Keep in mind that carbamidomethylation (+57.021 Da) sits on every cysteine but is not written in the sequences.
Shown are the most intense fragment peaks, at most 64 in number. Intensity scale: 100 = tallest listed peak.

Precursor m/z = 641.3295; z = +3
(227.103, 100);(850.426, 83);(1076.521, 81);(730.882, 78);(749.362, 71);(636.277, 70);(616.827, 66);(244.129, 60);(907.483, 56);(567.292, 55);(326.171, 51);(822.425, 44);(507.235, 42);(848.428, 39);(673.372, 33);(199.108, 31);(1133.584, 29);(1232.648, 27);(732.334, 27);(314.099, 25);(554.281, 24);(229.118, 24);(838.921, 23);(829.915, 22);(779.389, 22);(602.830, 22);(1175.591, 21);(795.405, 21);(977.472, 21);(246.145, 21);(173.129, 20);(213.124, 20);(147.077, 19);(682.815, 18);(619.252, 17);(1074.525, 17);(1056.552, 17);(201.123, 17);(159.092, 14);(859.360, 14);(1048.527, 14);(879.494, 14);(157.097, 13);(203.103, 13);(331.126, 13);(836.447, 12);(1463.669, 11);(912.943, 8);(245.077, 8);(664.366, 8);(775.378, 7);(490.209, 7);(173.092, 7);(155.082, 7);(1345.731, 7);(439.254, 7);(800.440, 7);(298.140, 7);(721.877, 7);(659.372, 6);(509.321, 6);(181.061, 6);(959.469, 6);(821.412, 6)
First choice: VGTKRYMAPEVLDESLN
Confidence in the match: firm
Modified residues: none | Molecular formula: C83H136N22O28S | Calculated monoisotopic mass: 1920.9615 Da | Share of listed intensity explained: 36% | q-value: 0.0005 | From protein: Bone morphogenetic protein receptor type-1A (Bmpr1a, P36895) | Species: Mus musculus
Peaks accounted for:
157.097 b2+
229.118 y2-NH3+
246.145 y2+
298.140 APE internal
326.171 PEV internal
439.254 PEVL internal
554.281 PEVLD internal
567.292 b10++
616.827 b11++
664.366 b12-H2O++
673.372 b12++
721.877 b13-H2O++
730.882 b13++
795.405 b14++
829.915 b15-H2O++
836.447 b7+
838.921 b15++
879.494 a8+
907.483 b8+
1133.584 b10+
1232.648 b11+
1345.731 b12+

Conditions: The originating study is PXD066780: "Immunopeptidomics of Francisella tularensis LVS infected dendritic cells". No protease step here; the peptides were measured undigested. Data were collected on Q Exactive.